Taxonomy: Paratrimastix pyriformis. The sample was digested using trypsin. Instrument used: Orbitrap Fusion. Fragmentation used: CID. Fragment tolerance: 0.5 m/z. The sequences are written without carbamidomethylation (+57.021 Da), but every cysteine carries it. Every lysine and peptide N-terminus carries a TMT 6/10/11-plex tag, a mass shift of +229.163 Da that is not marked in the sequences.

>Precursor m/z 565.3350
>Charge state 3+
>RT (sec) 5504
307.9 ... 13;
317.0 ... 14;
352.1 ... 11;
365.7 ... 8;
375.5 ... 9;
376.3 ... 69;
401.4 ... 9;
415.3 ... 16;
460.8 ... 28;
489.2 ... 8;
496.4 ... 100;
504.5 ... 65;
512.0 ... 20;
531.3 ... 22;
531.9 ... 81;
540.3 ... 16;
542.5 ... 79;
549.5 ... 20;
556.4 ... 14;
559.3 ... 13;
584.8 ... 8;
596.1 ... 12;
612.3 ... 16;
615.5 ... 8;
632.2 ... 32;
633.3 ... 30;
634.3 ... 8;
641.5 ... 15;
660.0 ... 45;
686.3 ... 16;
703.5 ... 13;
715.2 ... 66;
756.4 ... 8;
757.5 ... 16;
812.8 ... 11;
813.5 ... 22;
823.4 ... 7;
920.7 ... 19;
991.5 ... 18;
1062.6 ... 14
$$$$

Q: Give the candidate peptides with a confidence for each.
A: IIETAYAAQQK
Reliability: 0.99

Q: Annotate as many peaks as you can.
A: 376.3 y1 | 504.5 y2 | 632.2 y3 | 317.0 y3^2+ | 703.5 y4 | 757.5 b5 | 920.7 b6 | 991.5 b7 | 496.4 b7^2+ | 1062.6 b8 | 531.9 b8^2+ | 596.1 b9^2+ | 660.0 b10^2+ | 615.5 y3-17 | 686.3 b4 or y4-17

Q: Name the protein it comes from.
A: Defective in cullin neddylation protein (PAPYR_403, A0ABQ8UZF0), residues 25 to 35.

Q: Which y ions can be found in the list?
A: y1, y2, y3 and y4.

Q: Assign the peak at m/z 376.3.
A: The peak at m/z 376.3 comes from y1, that is, the last residue (K), charge 1+.